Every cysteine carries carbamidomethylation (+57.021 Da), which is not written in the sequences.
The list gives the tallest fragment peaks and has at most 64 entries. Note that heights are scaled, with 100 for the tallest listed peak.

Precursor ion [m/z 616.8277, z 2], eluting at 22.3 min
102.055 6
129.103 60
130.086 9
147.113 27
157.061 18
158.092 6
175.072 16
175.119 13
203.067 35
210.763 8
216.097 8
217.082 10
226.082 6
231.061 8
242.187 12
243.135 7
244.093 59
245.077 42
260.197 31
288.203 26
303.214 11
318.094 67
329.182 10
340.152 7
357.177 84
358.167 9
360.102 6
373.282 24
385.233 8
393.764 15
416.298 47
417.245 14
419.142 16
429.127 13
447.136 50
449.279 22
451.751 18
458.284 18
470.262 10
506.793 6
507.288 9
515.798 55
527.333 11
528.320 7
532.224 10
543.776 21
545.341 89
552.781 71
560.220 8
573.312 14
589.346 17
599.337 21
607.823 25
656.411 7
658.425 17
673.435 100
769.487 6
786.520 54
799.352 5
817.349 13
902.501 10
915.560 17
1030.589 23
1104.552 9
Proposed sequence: SDDELKELRK 0.99
Bond coverage: 9 of 9 | Species: Clostridioides difficile
Ion assignments:
102.055: E immonium
129.103: y1-H2O
130.086: y1-NH3
147.113: y1
175.072: a2
203.067: b2
217.082: internal DE-CO
231.061: internal DD
242.187: internal LK
243.135: internal EL
245.077: internal DE
303.214: y2
318.094: b3
360.102: internal DDE
393.764: y6^2
416.298: y3
419.142: a4
429.127: b4-H2O
447.136: b4
449.279: y7-H2O^2
458.284: y7^2
506.793: y8-H2O^2
507.288: y8-NH3^2
515.798: y8^2
527.333: y4-H2O
532.224: a5
543.776: b9^2
545.341: y4
560.220: b5
573.312: y9^2
607.823: parent-H2O^2
656.411: y5-NH3
673.435: y5
769.487: y6-NH3
786.520: y6
799.352: b7-H2O
915.560: y7
1030.589: y8

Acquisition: The sample under study is from Clostridioides difficile 630. Conditions of this sample: strain: 630; material: spores; extract: total spore proteins, urea 8 M. Protease for the digest: trypsin. Mass spectrometer Q Exactive HF, fragmentation HCD.